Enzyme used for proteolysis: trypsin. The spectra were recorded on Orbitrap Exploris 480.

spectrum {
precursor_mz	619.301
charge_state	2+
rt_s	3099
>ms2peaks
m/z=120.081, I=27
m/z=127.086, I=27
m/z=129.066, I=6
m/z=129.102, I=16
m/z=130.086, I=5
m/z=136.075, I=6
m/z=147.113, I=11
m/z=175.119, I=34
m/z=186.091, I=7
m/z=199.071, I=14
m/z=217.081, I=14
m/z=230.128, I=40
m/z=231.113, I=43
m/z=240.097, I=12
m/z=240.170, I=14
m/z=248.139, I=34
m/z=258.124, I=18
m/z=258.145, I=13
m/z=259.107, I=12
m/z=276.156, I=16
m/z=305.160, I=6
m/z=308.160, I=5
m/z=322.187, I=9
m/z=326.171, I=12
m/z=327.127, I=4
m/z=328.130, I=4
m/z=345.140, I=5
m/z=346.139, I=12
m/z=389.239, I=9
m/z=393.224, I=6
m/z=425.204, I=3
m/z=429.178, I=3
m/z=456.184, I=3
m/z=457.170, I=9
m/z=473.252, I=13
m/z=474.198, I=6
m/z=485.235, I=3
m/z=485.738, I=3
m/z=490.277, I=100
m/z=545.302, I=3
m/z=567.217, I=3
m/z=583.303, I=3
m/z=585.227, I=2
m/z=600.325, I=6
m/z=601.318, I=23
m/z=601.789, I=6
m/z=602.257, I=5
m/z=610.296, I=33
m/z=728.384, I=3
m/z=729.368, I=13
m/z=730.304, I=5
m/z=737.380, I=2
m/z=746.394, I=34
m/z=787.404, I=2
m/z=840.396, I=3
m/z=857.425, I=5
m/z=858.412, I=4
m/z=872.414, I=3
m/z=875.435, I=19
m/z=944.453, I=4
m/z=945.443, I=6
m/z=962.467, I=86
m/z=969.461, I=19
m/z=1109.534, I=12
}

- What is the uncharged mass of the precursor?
  The value is 1236.587 Da, the product of (m/z − 1.00728) and 2.

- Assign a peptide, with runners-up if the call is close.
  QFSEQQPAFR, 0.99

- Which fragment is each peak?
  120.081 is immonium F, 175.119 is y(1), 199.071 is internal SE-H2O, 217.081 is internal SE, 248.139 is a(2), 258.124 is b(2)-H2O, 259.107 is b(2)-NH3, 305.160 is y(2)-NH3, 322.187 is y(2), 327.127 is internal SEQ-H2O, 345.140 is internal SEQ, 346.139 is b(3)-NH3, 393.224 is y(3), 473.252 is y(4)-NH3, 474.198 is b(4)-H2O, 490.277 is y(4), 602.257 is b(5)-H2O, 610.296 is parent-H2O(2+), 729.368 is y(6)-NH3, 746.394 is y(6), 857.425 is y(7)-H2O, 858.412 is y(7)-NH3, 875.435 is y(7), 944.453 is y(8)-H2O, 945.443 is y(8)-NH3, 962.467 is y(8), 1109.534 is y(9)

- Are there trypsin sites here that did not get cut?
  No.

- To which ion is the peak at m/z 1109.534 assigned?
  Peak at m/z 1109.534, assigned y(9): the last 9 residues (FSEQQPAFR), charge 1+.

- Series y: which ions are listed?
  y1, y2, y3, y4, y6, y7, y8 and y9.

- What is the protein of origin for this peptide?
  Volume-regulated anion channel subunit LRRC8C (LRRC8C, Q8TDW0, Homo sapiens), residues 9 to 18; number of other genes with the same peptide: 1.